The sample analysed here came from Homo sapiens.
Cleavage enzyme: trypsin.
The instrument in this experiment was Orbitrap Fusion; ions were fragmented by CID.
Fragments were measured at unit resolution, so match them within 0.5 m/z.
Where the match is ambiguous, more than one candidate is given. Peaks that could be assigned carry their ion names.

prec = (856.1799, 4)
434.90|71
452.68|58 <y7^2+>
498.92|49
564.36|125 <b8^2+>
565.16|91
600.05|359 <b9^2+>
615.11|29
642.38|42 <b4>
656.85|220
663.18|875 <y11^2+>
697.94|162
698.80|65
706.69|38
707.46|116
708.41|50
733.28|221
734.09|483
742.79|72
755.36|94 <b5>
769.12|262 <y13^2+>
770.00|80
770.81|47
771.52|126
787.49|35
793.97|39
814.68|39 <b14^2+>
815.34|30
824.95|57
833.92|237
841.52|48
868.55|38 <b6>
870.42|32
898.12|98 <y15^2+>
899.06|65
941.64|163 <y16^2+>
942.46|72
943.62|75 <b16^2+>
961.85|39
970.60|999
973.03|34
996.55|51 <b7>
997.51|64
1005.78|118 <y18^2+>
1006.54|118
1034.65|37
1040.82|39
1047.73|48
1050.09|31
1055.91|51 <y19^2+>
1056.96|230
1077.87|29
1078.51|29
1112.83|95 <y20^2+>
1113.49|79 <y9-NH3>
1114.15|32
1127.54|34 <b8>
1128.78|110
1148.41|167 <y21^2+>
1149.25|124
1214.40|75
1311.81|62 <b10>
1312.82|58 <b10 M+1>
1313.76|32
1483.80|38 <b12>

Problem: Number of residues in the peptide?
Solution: Residues: 29.

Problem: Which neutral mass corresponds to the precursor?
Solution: The calculation (m/z − 1.00728) × 4 returns 3420.690 Da.

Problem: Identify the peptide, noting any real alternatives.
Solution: (tmt)-NLQGLLQMAITAGSEEPDPPPEPMSEERR
Posterior probability: 0.99

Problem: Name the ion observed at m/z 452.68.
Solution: Ion: y7^2+. m/z: 452.68. Corresponds to the last 7 residues (PMSEERR), charge 2+.